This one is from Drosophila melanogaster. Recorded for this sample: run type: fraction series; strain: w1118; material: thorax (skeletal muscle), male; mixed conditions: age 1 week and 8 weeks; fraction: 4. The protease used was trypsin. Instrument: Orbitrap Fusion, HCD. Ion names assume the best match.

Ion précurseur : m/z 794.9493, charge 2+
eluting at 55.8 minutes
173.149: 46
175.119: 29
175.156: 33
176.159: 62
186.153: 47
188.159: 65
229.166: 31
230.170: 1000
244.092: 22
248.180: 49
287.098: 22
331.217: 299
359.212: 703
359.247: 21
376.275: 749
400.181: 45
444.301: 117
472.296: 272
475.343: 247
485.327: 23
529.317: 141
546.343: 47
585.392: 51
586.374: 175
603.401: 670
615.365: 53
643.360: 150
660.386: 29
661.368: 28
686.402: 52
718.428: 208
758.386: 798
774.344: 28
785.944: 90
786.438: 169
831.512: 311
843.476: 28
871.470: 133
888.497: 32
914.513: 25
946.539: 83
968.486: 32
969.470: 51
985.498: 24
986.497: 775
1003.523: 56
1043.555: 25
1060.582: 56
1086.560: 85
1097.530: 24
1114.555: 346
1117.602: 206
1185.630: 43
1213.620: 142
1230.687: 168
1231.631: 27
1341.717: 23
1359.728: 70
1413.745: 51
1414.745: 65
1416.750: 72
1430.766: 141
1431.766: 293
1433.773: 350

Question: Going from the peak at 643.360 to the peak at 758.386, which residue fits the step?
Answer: A gap of 115.026 fits aspartate (D), residue mass 115.027.

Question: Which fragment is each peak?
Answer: 376.28 is y1 +K[+229.1629], 475.34 is y2 +V, 603.40 is y3 +Q, 718.43 is y4 +D, 831.51 is y5 +L, 946.54 is y6 +D, 1060.58 is y7 +N, 1117.60 is y8 +G, 1230.69 is y9 +L, 359.21 is b1 +[+229.1629]-E, 472.30 is b2 +L, 529.32 is b3 +G, 643.36 is b4 +N, 758.39 is b5 +D, 871.47 is b6 +L, 986.50 is b7 +D, 1114.56 is b8 +Q, 1213.62 is b9 +V, 359.25 is y1-NH3, 585.39 is y3-H2O, 586.37 is y3-NH3, 1043.56 is y7-NH3, 968.49 is b7-H2O, 969.47 is b7-NH3, 1097.53 is b8-NH3, 331.22 is a1, 444.30 is a2, 615.37 is a4, 843.48 is a6, 1086.56 is a8, 1185.63 is a9, 785.94 is precursor-H2O²⁺, 786.44 is precursor-NH3²⁺, 244.09 is int DQ, 287.10 is int GND, 400.18 is int LGND, 230.17 is tag ion

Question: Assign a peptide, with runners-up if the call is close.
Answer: [+229.1629]-ELGNDLDQVK[+229.1629]
Certainty: 99%
Could also be: none found

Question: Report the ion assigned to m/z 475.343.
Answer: Peak m/z 475.343 -> y2: the last 2 residues (VK), charge 1+.

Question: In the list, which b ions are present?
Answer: b1, b2, b3, b4, b5, b6, b7, b8 and b9.

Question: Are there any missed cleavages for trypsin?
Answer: The peptide contains none.